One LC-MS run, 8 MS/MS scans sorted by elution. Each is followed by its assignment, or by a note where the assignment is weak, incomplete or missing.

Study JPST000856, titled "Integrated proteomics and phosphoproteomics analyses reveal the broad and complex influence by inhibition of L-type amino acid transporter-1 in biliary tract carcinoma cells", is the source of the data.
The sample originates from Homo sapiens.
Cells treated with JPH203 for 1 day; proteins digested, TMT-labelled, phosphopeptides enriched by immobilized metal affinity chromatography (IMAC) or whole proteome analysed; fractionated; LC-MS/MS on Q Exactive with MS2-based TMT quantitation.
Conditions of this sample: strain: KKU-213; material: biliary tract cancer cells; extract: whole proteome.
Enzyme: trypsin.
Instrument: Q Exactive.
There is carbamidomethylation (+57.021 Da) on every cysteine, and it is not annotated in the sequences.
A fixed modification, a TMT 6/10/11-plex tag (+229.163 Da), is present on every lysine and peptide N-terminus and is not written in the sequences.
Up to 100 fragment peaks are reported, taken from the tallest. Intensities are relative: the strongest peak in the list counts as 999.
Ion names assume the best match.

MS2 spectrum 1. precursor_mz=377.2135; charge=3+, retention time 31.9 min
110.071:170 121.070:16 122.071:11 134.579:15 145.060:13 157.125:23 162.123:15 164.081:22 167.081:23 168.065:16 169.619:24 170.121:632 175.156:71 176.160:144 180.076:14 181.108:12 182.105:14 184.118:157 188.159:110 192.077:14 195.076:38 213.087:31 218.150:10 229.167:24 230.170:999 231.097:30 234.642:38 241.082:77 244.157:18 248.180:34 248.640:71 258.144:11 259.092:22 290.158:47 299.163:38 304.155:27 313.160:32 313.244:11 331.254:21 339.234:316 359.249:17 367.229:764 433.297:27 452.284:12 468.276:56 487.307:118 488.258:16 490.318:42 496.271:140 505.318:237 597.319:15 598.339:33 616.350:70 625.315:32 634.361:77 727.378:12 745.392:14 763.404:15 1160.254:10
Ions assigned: nothing assigned
Ranking: no peptide assigned
Precursor neutral mass: 1128.619 Da

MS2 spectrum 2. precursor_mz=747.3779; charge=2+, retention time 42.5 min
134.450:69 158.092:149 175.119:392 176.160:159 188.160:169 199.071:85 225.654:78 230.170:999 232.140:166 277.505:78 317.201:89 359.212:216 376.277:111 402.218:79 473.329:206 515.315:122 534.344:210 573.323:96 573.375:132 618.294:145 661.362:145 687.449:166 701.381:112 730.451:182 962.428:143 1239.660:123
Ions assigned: nothing assigned
Ranking: no confident match
Precursor neutral mass: 1492.741 Da

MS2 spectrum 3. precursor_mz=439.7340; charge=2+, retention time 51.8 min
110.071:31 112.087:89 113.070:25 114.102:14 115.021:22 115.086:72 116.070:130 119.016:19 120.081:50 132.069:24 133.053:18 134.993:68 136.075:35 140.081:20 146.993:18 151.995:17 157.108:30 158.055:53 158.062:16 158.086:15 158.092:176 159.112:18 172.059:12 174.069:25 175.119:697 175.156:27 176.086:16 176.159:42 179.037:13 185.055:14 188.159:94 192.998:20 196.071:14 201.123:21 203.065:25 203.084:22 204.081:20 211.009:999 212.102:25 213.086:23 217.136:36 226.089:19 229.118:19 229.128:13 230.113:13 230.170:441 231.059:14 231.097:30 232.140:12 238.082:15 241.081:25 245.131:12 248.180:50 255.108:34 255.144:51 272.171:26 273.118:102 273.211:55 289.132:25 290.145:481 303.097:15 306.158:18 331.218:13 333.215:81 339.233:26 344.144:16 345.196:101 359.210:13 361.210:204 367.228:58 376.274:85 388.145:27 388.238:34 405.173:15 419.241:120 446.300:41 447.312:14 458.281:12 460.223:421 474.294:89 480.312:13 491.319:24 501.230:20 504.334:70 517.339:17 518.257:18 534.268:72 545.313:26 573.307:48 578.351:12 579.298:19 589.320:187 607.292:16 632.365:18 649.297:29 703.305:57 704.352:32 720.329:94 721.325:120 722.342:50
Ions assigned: nothing assigned
Ranking: no reliable match
Precursor neutral mass: 877.453 Da

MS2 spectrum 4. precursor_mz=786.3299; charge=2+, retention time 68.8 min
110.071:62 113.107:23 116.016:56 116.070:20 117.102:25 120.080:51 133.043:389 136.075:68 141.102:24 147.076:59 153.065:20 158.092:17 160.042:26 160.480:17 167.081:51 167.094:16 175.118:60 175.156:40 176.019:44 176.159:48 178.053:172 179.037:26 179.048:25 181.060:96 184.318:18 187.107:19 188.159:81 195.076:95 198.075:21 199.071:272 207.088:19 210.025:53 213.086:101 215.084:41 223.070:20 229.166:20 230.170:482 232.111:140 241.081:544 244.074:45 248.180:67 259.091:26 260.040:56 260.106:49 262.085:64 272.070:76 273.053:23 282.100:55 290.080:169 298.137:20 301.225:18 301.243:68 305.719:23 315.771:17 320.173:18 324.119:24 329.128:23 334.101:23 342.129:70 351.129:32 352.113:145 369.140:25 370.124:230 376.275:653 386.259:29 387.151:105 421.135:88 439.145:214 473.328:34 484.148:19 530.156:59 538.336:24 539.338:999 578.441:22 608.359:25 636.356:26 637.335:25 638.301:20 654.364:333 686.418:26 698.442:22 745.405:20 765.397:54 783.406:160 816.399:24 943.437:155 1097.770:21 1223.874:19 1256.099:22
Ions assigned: nothing assigned
Ranking: none found
Precursor neutral mass: 1570.645 Da

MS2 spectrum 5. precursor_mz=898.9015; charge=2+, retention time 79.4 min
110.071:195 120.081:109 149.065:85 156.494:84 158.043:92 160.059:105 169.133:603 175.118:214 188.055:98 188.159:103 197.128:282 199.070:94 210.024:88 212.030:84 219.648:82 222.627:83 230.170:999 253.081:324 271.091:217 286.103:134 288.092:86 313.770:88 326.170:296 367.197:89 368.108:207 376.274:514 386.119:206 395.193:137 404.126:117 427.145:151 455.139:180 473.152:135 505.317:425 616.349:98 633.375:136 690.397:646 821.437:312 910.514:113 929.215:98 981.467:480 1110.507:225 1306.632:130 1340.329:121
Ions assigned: nothing assigned
Ranking: not identified
Precursor neutral mass: 1795.788 Da

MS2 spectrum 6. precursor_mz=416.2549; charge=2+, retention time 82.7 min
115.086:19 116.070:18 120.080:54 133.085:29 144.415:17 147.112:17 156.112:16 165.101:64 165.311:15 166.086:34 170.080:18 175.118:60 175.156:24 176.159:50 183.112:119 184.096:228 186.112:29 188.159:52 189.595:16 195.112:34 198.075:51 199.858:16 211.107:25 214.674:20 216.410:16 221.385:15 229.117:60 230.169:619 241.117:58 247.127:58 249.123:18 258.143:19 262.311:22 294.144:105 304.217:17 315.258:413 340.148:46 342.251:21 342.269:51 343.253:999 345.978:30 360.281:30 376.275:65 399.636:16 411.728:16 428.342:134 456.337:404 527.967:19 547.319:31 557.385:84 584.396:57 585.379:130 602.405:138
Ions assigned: nothing assigned
Ranking: unidentified
Precursor neutral mass: 830.495 Da

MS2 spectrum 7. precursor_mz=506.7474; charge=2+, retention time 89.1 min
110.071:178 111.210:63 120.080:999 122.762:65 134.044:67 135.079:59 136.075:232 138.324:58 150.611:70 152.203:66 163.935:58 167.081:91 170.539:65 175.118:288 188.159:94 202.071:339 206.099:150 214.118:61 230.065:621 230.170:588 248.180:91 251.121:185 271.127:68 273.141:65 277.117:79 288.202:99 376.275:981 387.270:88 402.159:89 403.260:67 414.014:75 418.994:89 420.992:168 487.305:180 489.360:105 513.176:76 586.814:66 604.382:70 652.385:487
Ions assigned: nothing assigned
Ranking: none found
Precursor neutral mass: 1011.480 Da

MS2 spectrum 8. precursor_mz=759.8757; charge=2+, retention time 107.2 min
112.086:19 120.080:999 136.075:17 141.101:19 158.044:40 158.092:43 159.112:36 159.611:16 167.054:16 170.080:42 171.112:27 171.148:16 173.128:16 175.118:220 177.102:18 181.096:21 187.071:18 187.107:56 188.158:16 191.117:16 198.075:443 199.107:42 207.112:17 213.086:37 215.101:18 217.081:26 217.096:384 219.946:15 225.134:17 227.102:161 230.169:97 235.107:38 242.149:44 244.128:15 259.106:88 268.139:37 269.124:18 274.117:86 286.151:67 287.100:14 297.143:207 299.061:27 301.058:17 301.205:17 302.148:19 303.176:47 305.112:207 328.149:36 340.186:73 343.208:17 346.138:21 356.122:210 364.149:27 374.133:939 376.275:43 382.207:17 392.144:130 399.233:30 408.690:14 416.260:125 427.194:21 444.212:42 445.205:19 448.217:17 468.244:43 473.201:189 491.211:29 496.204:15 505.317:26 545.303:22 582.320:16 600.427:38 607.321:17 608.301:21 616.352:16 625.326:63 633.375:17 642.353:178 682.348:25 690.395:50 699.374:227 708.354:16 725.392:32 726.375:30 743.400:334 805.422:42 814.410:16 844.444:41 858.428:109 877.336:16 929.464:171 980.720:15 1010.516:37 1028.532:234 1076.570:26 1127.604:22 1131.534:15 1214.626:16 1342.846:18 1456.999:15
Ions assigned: nothing assigned
Ranking: no reliable match
Precursor neutral mass: 1517.737 Da